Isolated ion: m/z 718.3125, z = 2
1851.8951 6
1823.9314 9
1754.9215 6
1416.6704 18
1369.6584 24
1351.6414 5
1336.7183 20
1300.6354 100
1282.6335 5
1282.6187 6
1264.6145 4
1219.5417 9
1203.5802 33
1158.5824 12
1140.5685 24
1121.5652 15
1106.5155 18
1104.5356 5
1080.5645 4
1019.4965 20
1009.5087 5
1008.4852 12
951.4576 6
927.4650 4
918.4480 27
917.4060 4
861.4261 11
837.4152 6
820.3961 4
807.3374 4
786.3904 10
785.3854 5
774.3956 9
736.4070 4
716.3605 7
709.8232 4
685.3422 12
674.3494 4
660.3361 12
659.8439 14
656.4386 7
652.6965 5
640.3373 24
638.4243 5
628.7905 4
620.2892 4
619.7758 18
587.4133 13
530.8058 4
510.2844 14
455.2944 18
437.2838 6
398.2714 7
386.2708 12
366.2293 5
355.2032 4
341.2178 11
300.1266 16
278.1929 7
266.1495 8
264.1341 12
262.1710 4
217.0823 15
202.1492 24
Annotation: 217.08 (b2) | 355.20 (y3) | 640.34 (y6) | 807.34 (y7) | 837.42 (y8-H3PO4) | 951.46 (y9-H3PO4) | 1008.49 (y10-H3PO4) | 1121.57 (y11-H3PO4) | 1219.54 (y11)
Sequence: SELGNQS(ph)PSTSSR(+6)
Reliability: 90%
PTMs: phosphorylation on S7 and a heavy SILAC label on R13 | Chemical formula: C46[13C]6H89N18O27P | Error: +1.5 ppm | Backbone bonds with an ion: 4 of 12 | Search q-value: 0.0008 | Organism: Homo sapiens | Neutral mass: 1434.610 Da | Residues the ladder does not order: S1-E2, L3-Q6, P8-T10, S11-R13

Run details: The origin of the sample is Homo sapiens. Protein digestion was performed with trypsin. Measured on Q Exactive HF-X. Charge deconvolution was applied to those fragments whose charge was readable.